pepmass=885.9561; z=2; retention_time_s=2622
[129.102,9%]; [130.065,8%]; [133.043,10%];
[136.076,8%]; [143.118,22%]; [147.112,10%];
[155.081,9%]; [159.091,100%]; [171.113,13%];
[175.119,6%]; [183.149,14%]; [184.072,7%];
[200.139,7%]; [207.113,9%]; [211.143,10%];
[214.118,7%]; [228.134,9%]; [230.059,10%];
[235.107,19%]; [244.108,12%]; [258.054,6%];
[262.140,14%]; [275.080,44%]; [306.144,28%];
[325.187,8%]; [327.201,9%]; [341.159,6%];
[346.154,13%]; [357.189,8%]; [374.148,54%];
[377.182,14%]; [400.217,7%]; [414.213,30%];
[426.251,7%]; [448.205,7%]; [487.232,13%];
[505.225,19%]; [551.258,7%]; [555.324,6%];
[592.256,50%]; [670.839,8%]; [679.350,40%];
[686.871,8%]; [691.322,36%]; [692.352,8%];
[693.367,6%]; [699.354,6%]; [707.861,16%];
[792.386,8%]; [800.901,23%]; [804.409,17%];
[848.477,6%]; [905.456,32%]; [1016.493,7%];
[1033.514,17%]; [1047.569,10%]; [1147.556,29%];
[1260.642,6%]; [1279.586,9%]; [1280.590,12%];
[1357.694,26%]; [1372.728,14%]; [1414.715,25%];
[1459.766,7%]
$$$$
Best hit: AVWGPLNQTIVSGGEDK
Probability correct: 0.99
Modifications: none; Formula: C78H123N21O26; Precursor error: +1.6 ppm; Intensity explained: 64%; Cleavages seen: 14 of 16; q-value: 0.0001; Residues whose order the peaks leave open: A1-V2, G14-E15
Assigned peaks: 159.091 (W immonium), 592.256 (y6), 679.350 (y13^2+), 691.322 (y7), 905.456 (y9), 414.213 (b4), 1147.556 (y11), 1357.694 (y13), 1414.715 (y14), 800.901 (y15^2+), 143.118 (a2), 505.225 (y5), 804.409 (y8), 1033.514 (y10), 707.861 (y14^2+), 183.149 (internal PL-CO), 262.140 (y2), 171.113 (b2), 244.108 (internal WG), 147.112 (y1), 211.143 (internal PL), 155.081 (internal GP), 228.134 (internal LN), 129.102 (y1-H2O), 792.386 (y15-NH3^2+), 325.187 (internal PLN), 670.839 (y13-NH3^2+), 357.189 (b3), 200.139 (internal LN-CO), 1016.493 (y10-NH3), 448.205 (y4), 699.354 (y14-NH3^2+), 1260.642 (y12), 341.159 (internal WGP)
Probably mixed in: C[Carbamidomethyl]NVLVNIEQQSPDIAQGVHGHLTK/3 at m/z 886.46, with 275.080 (b2), 374.148 (b3), 487.232 (b4), 555.324 (y5), 848.477 (y8), 1047.569 (y10), 1372.728 (y13), 1459.766 (y14)

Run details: The material is from Arabidopsis thaliana. Experimental condition: material: anthers; time: flower stage 12-15; genotype: QQS overexpression (35S:QQS-GFP); extract: anti-GFP immunoprecipitation. Enzyme used for proteolysis: trypsin. Instrument used: LTQ. Fragmentation used: HCD.